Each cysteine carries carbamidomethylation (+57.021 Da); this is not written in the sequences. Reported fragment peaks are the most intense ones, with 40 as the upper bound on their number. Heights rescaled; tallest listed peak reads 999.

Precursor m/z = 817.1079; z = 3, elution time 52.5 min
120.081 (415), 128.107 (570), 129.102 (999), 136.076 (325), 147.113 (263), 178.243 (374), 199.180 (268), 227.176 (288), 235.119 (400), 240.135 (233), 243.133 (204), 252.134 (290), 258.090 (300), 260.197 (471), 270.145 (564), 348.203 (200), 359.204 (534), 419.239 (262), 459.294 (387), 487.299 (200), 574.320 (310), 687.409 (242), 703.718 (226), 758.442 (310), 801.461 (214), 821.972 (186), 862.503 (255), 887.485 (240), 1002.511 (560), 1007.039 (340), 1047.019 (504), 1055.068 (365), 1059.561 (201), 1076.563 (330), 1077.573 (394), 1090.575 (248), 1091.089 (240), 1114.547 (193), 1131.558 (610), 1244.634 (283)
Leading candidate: [Acetyl]-LNAPHLLFEKIEDEAIDAQLK
Confidence: 70%
Measured neutral mass: 2448.302 Da
Peak assignments:
- 147.11: y_1
- 260.20: y_2
- 459.29: y_4
- 574.32: y_5
- 687.41: y_6
- 758.44: y_7
- 887.49: y_8
- 1002.51: y_9
- 1131.56: y_10
- 1244.63: y_11
- 1055.07: y_18²⁺
- 703.72: y_18³⁺
- 1090.58: y_19²⁺
- 270.15: b_2
- 801.46: b_7
- 1077.57: b_9
- 129.10: y_1-H2O
- 252.13: b_2-H2O
- 1059.56: b_9-H2O
- 128.11: a_1
- 199.18: LL-CO internal
- 227.18: LL internal
- 235.12: PH internal
- 243.13: IE internal
- 348.20: PHL internal
- 419.24: APHL internal
- 120.08: Imm-F

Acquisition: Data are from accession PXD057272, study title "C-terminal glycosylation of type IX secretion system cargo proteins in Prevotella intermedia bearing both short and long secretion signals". Sample from Prevotella intermedia ATCC 25611 = DSM 20706. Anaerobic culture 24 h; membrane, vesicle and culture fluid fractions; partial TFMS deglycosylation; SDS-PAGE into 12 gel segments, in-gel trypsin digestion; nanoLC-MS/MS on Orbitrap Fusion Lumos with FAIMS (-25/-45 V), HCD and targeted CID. Conditions of this sample: strain: ATCC 25611; medium: brain-heart infusion and tryptic soy broth with hemin, vitamin K and cysteine; time: 24 h growth. The peptides come from proteins digested with trypsin. Data acquired on Orbitrap Fusion Lumos.